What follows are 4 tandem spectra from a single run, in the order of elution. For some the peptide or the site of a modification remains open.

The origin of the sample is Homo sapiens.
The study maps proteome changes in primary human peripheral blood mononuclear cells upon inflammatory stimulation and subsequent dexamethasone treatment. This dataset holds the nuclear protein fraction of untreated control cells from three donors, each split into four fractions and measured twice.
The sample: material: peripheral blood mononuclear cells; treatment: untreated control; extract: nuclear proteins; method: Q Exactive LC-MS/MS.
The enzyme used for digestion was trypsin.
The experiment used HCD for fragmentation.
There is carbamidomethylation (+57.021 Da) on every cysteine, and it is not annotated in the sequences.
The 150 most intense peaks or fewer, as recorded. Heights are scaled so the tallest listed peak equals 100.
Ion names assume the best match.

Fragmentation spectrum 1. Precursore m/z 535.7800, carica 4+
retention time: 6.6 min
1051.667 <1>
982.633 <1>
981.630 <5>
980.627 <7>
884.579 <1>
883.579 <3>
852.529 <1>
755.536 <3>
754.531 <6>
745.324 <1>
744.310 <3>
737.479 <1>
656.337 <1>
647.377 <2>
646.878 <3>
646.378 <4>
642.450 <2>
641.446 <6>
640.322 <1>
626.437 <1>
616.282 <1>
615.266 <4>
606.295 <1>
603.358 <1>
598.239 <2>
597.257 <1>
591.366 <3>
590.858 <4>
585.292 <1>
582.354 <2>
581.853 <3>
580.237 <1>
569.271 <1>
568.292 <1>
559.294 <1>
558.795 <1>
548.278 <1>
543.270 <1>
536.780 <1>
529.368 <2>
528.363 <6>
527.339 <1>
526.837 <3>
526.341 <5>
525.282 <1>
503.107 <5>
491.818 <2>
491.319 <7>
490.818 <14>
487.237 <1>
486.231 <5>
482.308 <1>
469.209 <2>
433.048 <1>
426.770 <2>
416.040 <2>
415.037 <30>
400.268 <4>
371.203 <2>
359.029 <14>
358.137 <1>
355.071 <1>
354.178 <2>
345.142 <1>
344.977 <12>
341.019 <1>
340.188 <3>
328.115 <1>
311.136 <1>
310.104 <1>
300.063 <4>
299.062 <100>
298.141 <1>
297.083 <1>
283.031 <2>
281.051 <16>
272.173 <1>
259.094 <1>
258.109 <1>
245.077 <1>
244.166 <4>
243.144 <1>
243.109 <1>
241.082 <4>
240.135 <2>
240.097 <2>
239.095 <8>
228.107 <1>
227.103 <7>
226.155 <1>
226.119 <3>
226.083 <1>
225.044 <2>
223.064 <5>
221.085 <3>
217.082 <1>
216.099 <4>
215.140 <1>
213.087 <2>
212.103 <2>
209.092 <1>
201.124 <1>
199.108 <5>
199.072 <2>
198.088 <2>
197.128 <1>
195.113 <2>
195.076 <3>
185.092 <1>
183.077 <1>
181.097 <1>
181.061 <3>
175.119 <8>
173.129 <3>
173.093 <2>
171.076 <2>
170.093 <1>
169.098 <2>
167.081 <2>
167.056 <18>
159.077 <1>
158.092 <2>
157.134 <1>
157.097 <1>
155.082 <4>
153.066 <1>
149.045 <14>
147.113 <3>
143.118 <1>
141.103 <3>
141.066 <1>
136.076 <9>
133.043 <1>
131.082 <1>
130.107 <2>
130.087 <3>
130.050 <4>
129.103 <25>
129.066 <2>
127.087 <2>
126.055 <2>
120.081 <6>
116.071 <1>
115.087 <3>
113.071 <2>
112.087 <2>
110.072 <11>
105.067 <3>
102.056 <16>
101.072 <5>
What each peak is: 147.11 is y_1 +K, 244.17 is y_2 +P, 400.27 is y_3 +R, 528.36 is y_4 +K, 641.45 is y_5 +L, 754.53 is y_6 +L, 883.58 is y_7 +E, 980.63 is y_8 +P, 490.82 is y_8++, 1051.67 is y_9 +A, 526.34 is y_9++, 590.86 is y_10++ +E, 243.14 is b_2 +KN, 371.20 is b_3 +Q, 486.23 is b_4 +D, 129.10 is y_1-H2O, 130.09 is y_1-NH3, 226.16 is y_2-H2O, 482.31 is y_8-NH3++, 581.85 is y_10-H2O++, 646.38 is y_11-NH3++, 226.12 is b_2-NH3, 113.07 is b_2-H2O++, 354.18 is b_3-NH3, 469.21 is b_4-NH3, 101.07 is imm(Q), 102.06 is imm(E), 112.09 is imm(R-NH3), 130.11 is y_1-H2O iso1, 487.24 is b_4 iso1, 491.32 is y_8++ iso1, 491.82 is y_8++ iso2, 529.37 is y_4 iso1, 582.35 is y_10-H2O++ iso1, 642.45 is y_5 iso1, 646.88 is y_11-NH3++ iso1, 647.38 is y_11-NH3++ iso2, 755.54 is y_6 iso1, 884.58 is y_7 iso1, 981.63 is y_8 iso1, 982.63 is y_8 iso2
First choice: KNQDEESQEAPELLKRPK as its M+1 isotope
Confidence: 0.75
Alternatives: KNQDEESQ[Deamidated]EAPELLKRPK (0.15)
The extra dalton could be deamidation or an isotope peak.
Organism: Homo sapiens

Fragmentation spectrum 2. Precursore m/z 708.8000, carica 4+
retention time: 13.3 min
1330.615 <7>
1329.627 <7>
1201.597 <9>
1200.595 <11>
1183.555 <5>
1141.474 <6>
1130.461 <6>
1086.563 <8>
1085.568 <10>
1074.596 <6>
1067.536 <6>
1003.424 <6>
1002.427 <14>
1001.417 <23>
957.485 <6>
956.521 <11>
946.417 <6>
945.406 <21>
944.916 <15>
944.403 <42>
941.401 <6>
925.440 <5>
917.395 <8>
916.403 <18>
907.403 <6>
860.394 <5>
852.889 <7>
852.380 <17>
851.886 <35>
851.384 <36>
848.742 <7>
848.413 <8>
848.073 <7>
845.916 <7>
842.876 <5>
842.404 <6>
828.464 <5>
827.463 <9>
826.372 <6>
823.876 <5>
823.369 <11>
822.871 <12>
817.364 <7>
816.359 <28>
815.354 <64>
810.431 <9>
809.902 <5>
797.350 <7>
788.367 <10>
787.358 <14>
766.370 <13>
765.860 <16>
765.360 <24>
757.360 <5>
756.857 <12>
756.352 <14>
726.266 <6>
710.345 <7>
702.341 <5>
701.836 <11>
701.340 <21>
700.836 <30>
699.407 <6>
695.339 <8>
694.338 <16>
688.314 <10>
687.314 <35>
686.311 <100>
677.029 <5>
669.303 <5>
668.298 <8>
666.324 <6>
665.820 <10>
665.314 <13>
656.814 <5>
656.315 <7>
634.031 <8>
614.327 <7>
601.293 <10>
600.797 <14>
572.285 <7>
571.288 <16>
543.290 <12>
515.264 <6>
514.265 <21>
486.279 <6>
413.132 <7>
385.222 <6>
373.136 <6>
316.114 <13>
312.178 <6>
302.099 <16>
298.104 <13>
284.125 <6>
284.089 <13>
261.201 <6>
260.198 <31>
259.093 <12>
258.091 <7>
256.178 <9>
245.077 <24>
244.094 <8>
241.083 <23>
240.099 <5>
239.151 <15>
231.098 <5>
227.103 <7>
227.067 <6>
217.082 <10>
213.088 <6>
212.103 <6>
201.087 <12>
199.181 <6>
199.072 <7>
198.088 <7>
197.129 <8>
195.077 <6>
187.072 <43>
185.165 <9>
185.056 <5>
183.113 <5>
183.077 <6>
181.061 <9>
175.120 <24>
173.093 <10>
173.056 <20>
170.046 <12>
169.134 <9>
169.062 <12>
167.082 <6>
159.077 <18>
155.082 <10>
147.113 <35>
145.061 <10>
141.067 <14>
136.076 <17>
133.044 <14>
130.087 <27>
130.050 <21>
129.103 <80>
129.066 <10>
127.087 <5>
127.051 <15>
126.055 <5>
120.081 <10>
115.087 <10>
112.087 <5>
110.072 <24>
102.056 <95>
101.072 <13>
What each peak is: 147.11 is y_1 +K, 260.20 is y_2 +L, 699.41 is y_6, 827.46 is y_7 +Q, 956.52 is y_8 +E, 1085.57 is y_9 +E, 543.29 is y_9++, 1200.60 is y_10 +D, 600.80 is y_10++, 1329.63 is y_11 +E, 665.31 is y_11++, 700.84 is y_12++ +A, 765.36 is y_13++ +E, 822.87 is y_14++ +D, 851.38 is y_15++ +G, 256.18 is b_2 +VR, 385.22 is b_3 +E, 514.27 is b_4 +E, 571.29 is b_5 +G, 686.31 is b_6 +D, 815.35 is b_7 +E, 944.40 is b_8 +E, 1001.42 is b_9 +G, 1130.46 is b_10 +E, 129.10 is y_1-H2O, 130.09 is y_1-NH3, 1067.54 is y_9-H2O, 1183.56 is y_10-NH3, 656.32 is y_11-H2O++, 756.35 is y_13-H2O++, 842.88 is y_15-NH3++, 907.40 is y_16-NH3++, 239.15 is b_2-NH3, 120.08 is b_2-NH3++, 668.30 is b_6-H2O, 797.35 is b_7-H2O, 787.36 is a_7, 916.40 is a_8, 127.09 is int GP-CO, 145.06 is int GD-CO, 155.08 is int GP, 159.08 is int EG-CO, 169.06 is int EG-H2O, 173.06 is int GD, 173.09 is int EA-CO, 183.08 is int EA-H2O, 187.07 is int EG, 201.09 is int EA, 217.08 is int DE-CO, 227.07 is int DE-H2O, 227.10 is int PE, 231.10 is int EE-CO, 241.08 is int EE-H2O, 244.09 is int GEG, 245.08 is int DE, 259.09 is int EE, 284.09 is int EGD-H2O, 284.13 is int GPE, 298.10 is int EEG-H2O, 302.10 is int EGD, 316.11 is int EEG, 373.14 is int EGEG, 101.07 is imm(Q), 102.06 is imm(E), 112.09 is imm(R-NH3), 261.20 is y_2 iso1, 515.26 is b_4 iso1, 601.29 is y_10++ iso1, 656.81 is y_11-H2O++ iso1, 665.82 is y_11++ iso1, 666.32 is y_11++ iso2, 669.30 is b_6-H2O iso1, 687.31 is b_6 iso1, 688.31 is b_6 iso2, 701.34 is y_12++ iso1, 701.84 is y_12++ iso2, 702.34 is y_12++ iso3, 756.86 is y_13-H2O++ iso1, 757.36 is y_13-H2O++ iso2, 765.86 is y_13++ iso1, 788.37 is a_7 iso1, 816.36 is b_7 iso1, 817.36 is b_7 iso2, 823.37 is y_14++ iso1, 823.88 is y_14++ iso2, 828.46 is y_7 iso1, 851.89 is y_15++ iso1, 945.41 is b_8 iso1, 946.42 is b_8 iso2, 1002.43 is b_9 iso1, 1003.42 is b_9 iso2, 1086.56 is y_9 iso1, 1201.60 is y_10 iso1
First choice: VREEGDEEGEGDEAEDEEQRGPELK as its M+1 isotope
Confidence: 0.90
Alternatives: none close
PTMs: none; Calculated monoisotopic mass: 2830.2013 Da; Organism: Homo sapiens

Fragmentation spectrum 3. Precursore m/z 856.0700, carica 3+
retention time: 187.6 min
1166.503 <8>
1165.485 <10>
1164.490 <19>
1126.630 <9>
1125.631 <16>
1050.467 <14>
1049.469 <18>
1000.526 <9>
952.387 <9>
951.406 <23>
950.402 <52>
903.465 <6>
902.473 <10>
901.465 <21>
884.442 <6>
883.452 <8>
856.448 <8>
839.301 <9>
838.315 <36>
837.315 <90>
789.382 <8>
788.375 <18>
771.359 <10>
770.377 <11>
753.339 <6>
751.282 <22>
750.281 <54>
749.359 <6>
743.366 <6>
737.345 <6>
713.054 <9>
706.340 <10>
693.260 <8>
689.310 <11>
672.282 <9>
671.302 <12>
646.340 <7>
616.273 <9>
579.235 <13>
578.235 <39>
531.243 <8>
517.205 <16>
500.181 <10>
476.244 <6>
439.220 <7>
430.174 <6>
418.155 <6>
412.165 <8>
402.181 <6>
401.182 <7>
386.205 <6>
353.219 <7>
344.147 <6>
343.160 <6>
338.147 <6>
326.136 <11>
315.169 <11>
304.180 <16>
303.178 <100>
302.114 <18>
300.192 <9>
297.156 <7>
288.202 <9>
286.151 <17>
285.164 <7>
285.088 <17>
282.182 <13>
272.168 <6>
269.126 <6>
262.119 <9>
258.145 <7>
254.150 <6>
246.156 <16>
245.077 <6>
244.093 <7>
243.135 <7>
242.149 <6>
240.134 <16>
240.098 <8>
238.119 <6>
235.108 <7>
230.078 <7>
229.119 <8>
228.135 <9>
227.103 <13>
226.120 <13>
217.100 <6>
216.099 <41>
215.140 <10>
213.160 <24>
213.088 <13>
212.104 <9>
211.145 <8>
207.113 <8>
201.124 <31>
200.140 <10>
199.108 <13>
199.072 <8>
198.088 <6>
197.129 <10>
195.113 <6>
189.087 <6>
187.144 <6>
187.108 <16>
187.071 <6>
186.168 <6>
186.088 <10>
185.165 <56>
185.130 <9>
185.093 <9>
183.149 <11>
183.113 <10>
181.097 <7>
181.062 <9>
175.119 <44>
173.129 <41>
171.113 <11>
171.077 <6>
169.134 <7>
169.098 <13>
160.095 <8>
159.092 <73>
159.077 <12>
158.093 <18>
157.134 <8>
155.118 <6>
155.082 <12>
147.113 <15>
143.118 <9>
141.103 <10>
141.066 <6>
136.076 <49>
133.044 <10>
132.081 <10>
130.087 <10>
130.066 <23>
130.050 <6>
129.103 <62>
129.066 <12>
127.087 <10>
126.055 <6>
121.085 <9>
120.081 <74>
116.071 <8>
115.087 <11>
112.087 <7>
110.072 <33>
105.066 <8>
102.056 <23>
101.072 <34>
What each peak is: 175.12 is y_1 +R, 303.18 is y_2 +Q, 578.24 is y_4 +CD, 693.26 is y_5 +D, 750.28 is y_6 +G, 837.32 is y_7 +S, 950.40 is y_8 +L, 1049.47 is y_9 +V, 1164.49 is y_10 +D, 213.16 is b_2 +LV, 300.19 is b_3 +S, 788.38 is b_8, 901.47 is b_9 +I, 1000.53 is b_10 +V, 158.09 is y_1-NH3, 286.15 is y_2-NH3, 401.18 is y_3-NH3, 282.18 is b_3-H2O, 353.22 is b_4-H2O, 770.38 is b_8-H2O, 771.36 is b_8-NH3, 883.45 is b_9-H2O, 884.44 is b_9-NH3, 185.17 is a_2, 240.13 is int VSA-H2O, 258.15 is int VSA, 297.16 is int VSQ-H2O, 315.17 is int VSQ, 343.16 is int DNI, 418.16 is int STDN, 430.17 is int QWD, 517.21 is int SQWD, 101.07 is imm(Q), 112.09 is imm(R-NH3), 133.04 is imm(C(cam)), 159.09 is imm(W), 160.10 is imm(W) iso1, 186.17 is a_2 iso1, 304.18 is y_2 iso1, 579.24 is y_4 iso1, 751.28 is y_6 iso1, 789.38 is b_8 iso1, 838.32 is y_7 iso1, 902.47 is b_9 iso1, 951.41 is y_8 iso1, 1050.47 is y_9 iso1, 1165.49 is y_10 iso1
First choice: LVSASTDNIVSQWDVLSGDCDQR as its M+1 isotope
Confidence: 0.90
Alternatives: none close
PTMs: only the fixed ones; Calculated monoisotopic mass: 2564.1813 Da; Organism: Homo sapiens

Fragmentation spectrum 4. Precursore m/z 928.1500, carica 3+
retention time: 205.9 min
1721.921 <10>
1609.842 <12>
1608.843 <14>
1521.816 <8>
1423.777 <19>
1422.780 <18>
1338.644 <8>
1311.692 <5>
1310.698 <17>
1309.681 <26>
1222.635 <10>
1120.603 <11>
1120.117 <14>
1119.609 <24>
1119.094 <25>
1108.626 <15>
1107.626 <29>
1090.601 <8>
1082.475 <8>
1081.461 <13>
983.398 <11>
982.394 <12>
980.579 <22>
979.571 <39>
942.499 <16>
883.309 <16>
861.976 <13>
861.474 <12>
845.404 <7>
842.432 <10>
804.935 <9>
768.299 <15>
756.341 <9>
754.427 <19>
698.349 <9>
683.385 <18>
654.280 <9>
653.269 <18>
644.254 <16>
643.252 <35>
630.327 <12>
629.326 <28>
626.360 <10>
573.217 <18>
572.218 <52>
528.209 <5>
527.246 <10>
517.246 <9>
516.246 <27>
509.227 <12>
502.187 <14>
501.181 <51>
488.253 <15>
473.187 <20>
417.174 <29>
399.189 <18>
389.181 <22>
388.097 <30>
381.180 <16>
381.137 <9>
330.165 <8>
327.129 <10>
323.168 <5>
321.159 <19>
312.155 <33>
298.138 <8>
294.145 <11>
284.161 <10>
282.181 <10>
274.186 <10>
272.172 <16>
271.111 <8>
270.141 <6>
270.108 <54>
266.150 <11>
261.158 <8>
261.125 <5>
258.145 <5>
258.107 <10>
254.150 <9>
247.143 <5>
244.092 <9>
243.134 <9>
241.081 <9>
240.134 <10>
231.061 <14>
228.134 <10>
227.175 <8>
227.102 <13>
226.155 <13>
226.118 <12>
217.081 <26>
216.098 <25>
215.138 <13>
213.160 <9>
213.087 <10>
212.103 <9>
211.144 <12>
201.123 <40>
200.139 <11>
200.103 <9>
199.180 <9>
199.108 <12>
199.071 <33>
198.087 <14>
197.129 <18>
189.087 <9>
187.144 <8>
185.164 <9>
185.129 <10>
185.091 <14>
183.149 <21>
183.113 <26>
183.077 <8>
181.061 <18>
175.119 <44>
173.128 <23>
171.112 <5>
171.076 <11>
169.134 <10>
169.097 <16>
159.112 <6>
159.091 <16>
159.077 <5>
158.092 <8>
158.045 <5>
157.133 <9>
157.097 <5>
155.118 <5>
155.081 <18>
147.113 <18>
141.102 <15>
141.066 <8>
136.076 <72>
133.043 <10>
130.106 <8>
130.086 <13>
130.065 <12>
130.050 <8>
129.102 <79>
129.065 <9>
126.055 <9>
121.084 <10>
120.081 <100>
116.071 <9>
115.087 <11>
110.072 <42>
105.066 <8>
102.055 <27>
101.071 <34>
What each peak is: 175.12 is y_1 +R, 626.36 is y_6, 683.39 is y_7 +G, 754.43 is y_8 +A, 979.57 is y_10 +PK, 1107.63 is y_11 +Q, 1222.64 is y_12 +D, 1309.68 is y_13 +S, 1422.78 is y_14 +L, 1521.82 is y_15 +V, 1608.84 is y_16 +S, 804.94 is y_16++, 1721.92 is y_17 +L, 861.47 is y_17++, 1119.09 is y_22++, 217.08 is b_2 +ES, 330.17 is b_3 +L, 158.09 is y_1-NH3, 228.13 is y_4-NH3++, 1090.60 is y_11-NH3, 199.07 is b_2-H2O, 312.16 is b_3-H2O, 399.19 is b_4-H2O, 527.25 is b_5-H2O, 102.06 is a_1, 189.09 is a_2, 212.10 is int GPG, 226.12 is int AGP, 270.11 is int PGD, 417.17 is int PGDF, 516.25 is int PGDFV, 629.33 is int PGDFVL, 101.07 is imm(Q), 120.08 is imm(F), 121.08 is imm(F) iso1, 271.11 is int PGD iso1, 517.25 is int PGDFV iso1, 630.33 is int PGDFVL iso1, 861.98 is y_17++ iso1, 980.58 is y_10 iso1, 1108.63 is y_11 iso1, 1423.78 is y_14 iso1, 1609.84 is y_16 iso1
First choice: ESLSQPGDFVLSVLSDQPKAGPGSPLR as its M+1 isotope
Confidence: 0.90
Alternatives: none close
PTMs: none; Calculated monoisotopic mass: 2780.4345 Da; Organism: Homo sapiens